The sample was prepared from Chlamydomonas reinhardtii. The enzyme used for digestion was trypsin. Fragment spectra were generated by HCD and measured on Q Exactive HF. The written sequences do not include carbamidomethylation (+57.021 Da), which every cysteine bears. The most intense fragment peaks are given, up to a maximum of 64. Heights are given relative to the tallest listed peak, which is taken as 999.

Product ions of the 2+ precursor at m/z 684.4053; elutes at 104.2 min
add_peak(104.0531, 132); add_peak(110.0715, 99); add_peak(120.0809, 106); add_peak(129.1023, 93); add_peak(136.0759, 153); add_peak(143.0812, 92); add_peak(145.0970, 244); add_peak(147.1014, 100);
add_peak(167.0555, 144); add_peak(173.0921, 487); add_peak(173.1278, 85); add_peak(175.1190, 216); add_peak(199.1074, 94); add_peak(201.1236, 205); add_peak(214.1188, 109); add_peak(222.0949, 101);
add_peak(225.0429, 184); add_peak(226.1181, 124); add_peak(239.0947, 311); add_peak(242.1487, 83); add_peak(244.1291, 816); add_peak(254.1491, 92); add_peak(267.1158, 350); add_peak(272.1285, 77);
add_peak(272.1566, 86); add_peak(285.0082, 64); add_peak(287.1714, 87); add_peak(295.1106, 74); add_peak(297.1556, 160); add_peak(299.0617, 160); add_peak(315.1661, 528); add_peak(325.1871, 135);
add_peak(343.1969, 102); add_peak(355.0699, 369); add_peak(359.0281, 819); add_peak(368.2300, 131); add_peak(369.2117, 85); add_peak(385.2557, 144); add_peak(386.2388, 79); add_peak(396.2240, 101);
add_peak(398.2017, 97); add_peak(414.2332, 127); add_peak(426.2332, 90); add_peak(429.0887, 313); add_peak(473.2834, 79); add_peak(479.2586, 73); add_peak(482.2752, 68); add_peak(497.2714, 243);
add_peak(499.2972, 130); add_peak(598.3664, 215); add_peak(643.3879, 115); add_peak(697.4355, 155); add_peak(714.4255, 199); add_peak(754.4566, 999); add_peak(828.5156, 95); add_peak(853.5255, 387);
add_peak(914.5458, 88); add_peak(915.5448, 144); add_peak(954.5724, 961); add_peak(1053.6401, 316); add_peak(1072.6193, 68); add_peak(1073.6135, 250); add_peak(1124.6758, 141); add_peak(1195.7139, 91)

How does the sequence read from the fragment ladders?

The precursor's neutral mass is 1366.796 Da, given m/z 684.4053 and charge 2+.

With water plus a proton (19.018) as the starting point, the y ladder from the C-terminus reads:
y1 175.1190: +156.1012 = R
y3 385.2557: +210.1367 = a gap, perhaps L/I + P
y4 499.2972: +114.0415 = N
y5 598.3664: +99.0692 = V
y6 697.4355: +99.0691 = V
y7 754.4566: +57.0211 = G
y8 853.5255: +99.0689 = V
y9 954.5724: +101.0469 = T
y10 1053.6401: +99.0677 = V
y11 1124.6758: +71.0357 = A
y12 1195.7139: +71.0381 = A
Final y -> MH+: 172.09 = a gap, perhaps A + T

From the N-terminus, the b series, with one proton (1.007) as its origin:
b2 173.0921: +172.0848 = a gap, perhaps A + T
b3 244.1291: +71.0370 = A
b4 315.1661: +71.0370 = A
b5 414.2332: +99.0671 = V

Result: (172.0848 Da)AAVTVGVVN(210.1367 Da)R, incomplete where a mass is shown.

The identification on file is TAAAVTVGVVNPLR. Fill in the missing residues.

- TA: calculated 172.085, observed 172.0848
- PL: calculated 210.137, observed 210.1367
Calculated mass 1366.793 Da; observed 1366.796 Da.

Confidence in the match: 99%
Ion assignments:
143.0812	internal AA
145.0970	a(2)
173.0921	b(2)
173.1278	internal VT-CO
175.1190	y(1)
201.1236	internal VT
214.1188	internal VN
226.1181	b(3)-H2O
242.1487	internal AAV
244.1291	b(3)
287.1714	a(4)
297.1556	b(4)-H2O
315.1661	b(4)
325.1871	internal NPL
343.1969	internal AAVT
368.2300	y(3)-NH3
385.2557	y(3)
386.2388	a(5)
396.2240	b(5)-H2O
414.2332	b(5)
482.2752	y(4)-NH3
497.2714	b(6)-H2O
499.2972	y(4)
598.3664	y(5)
697.4355	y(6)
754.4566	y(7)
853.5255	y(8)
954.5724	y(9)
1053.6401	y(10)
1124.6758	y(11)
1195.7139	y(12)